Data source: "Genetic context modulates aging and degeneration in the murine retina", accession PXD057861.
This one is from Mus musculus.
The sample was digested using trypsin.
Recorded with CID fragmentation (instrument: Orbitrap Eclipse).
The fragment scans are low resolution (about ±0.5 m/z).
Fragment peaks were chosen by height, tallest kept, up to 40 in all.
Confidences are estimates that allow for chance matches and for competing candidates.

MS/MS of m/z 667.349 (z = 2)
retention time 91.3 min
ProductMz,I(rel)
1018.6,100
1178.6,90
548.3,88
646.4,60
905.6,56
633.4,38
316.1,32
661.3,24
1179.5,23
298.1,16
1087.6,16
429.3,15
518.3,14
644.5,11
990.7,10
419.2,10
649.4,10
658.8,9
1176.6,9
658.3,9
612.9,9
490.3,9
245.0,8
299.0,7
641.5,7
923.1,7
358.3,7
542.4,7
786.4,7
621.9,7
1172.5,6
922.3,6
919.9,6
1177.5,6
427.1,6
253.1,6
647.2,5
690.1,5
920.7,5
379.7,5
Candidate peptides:
#1 [TMTpro]-NEIPFLC[Carbamidomethyl]H	0.99
Molecular formula: C54[13C]7H93N13[15N]2O16S
Share of listed intensity explained: 69%
Backbone bonds with an ion: 6 of 7
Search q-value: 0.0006
Precursor neutral mass: 1332.683 Da
Order not shown by the fragments: P4-F5
Peak assignments: 316.1 [y2] | 429.3 [y3] | 786.4 [y6] | 419.2 [b1] | 548.3 [b2] | 661.3 [b3] | 905.6 [b5] | 1018.6 [b6] | 1178.6 [b7] | 298.1 [y2-H2O] | 644.5 [b3-NH3] | 633.4 [a3] | 990.7 [a6] | 658.3 [parent-H2O(2+)] | 1179.5 [b7 isotope]